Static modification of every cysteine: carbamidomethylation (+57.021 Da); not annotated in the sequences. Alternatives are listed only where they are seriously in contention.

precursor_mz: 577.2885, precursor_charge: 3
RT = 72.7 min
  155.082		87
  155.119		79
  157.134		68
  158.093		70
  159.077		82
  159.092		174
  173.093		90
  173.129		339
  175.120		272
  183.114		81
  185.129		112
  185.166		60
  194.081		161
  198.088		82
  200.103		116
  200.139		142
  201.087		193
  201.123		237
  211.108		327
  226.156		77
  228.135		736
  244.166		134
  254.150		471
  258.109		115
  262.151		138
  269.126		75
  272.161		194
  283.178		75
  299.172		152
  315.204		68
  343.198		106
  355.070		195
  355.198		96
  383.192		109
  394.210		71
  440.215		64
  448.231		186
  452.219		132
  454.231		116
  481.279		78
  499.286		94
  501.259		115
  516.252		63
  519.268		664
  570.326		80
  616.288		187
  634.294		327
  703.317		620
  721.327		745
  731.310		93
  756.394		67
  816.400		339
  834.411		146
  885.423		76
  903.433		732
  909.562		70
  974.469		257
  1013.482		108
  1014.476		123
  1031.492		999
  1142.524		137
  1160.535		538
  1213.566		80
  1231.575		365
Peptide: unidentified

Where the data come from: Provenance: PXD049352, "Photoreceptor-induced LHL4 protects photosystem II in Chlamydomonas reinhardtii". Species of origin: Chlamydomonas reinhardtii. Proteins were cut into peptides with trypsin. Acquired on Orbitrap Exploris 480.